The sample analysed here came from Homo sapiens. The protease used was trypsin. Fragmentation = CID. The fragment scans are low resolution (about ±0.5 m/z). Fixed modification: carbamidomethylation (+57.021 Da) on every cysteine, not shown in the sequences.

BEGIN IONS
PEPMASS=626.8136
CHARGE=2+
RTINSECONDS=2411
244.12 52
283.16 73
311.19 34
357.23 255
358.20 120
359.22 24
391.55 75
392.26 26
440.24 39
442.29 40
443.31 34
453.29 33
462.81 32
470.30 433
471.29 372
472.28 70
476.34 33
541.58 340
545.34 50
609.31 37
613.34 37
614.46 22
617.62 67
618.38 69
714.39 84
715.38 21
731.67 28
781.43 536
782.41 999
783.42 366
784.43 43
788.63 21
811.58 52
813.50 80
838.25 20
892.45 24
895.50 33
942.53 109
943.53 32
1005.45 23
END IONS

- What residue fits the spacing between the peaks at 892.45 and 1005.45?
  The gap is 113.00, which matches leucine or isoleucine (L/I), residue mass 113.08.

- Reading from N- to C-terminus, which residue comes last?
  Residue: lysine (K).

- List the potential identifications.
  YFEVTHDITK (prob. 99%)

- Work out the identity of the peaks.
  y4: 476.34
y5: 613.34
y6: 714.39
y7: 813.50
y8: 942.53
b2: 311.19
b3: 440.24
b7: 892.45
b8: 1005.45
a2: 283.16
y6 iso1: 715.38
y8 iso1: 943.53

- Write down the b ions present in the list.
  b2, b3, b7 and b8.

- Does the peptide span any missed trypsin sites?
  None.

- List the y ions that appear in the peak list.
  y4, y5, y6, y7 and y8.